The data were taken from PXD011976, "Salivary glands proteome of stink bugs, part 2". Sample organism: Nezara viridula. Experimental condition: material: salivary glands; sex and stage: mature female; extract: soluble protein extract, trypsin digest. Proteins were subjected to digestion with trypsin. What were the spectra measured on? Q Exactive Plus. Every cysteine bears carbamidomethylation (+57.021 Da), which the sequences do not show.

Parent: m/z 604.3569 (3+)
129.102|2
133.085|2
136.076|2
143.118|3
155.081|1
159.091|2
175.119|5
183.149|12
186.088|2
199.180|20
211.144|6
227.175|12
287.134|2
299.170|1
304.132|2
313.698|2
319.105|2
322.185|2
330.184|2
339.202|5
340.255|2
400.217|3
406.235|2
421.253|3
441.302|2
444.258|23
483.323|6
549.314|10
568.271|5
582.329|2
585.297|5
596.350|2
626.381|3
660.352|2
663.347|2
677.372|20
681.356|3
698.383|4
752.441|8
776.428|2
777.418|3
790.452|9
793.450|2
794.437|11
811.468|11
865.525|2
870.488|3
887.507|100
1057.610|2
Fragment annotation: 175.12 is y1 +R; 322.19 is y2 +F; 421.25 is y3 +V; 549.31 is y4 +Q; 677.37 is y5 +Q; 790.45 is y6 +L; 887.51 is y7 +P; 444.26 is y7^2+; 1057.61 is y9 +GI; 227.18 is b2 +LI; 340.26 is b3 +L; 441.30 is b4 +T; 626.38 is b6 +NA; 811.47 is b8 +QG; 660.35 is y5-NH3; 870.49 is y7-NH3; 793.45 is b8-H2O; 794.44 is b8-NH3; 199.18 is a2; 183.15 is internal IP-CO; 186.09 is internal NA; 211.14 is internal IP; 287.13 is internal TNA; 299.17 is internal QGI; 339.20 is internal PLQ; 400.22 is internal LTNA
Best hit: LILTNAQGIPLQQVFR, almost certain
PTMs: none | Molecular formula: C83H139N23O22 | Theoretical neutral mass: 1810.0465 Da | Mass error: +1.3 ppm | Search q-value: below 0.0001 | From protein: Importin N-terminal domain-containing protein (NEZAVI_LOCUS1864, A0A9P0H2X1) | Species: Nezara viridula | Order not shown by the fragments: N5-A6